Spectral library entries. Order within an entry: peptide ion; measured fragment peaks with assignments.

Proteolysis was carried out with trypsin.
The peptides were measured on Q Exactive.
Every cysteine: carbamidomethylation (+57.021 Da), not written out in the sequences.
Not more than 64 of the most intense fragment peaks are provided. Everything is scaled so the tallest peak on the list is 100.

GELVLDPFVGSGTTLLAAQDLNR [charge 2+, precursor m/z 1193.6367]
165.632 2
175.118 3 y1
185.165 3
187.072 5 b2
199.922 4
199.936 12
199.946 2
199.954 2
212.104 2
213.088 4 int DP
217.134 8 int PF-CO
245.129 7 int PF
272.160 2 a3
278.486 3
300.156 28 b3
309.861 3
326.171 2 int LDP
360.158 2 int DPF
367.715 2
371.230 3 a4
399.225 10 b4
402.247 12 y3
413.241 4
415.182 3
514.252 3
514.292 2
517.278 4 y4
536.962 2
645.338 2 y5
716.369 11 y6
787.407 12 y7
855.349 3
880.468 5 y17^2
900.495 11 y8
1115.618 4
1272.688 13 y12
1359.723 10 y13
1416.745 89 y14
1515.808 10 y15
1759.935 100 y17
1873.954 5
1874.939 9
1987.059 5
2083.886 4
2249.832 4
2376.855 4
2420.119 6
Conf.: 0.99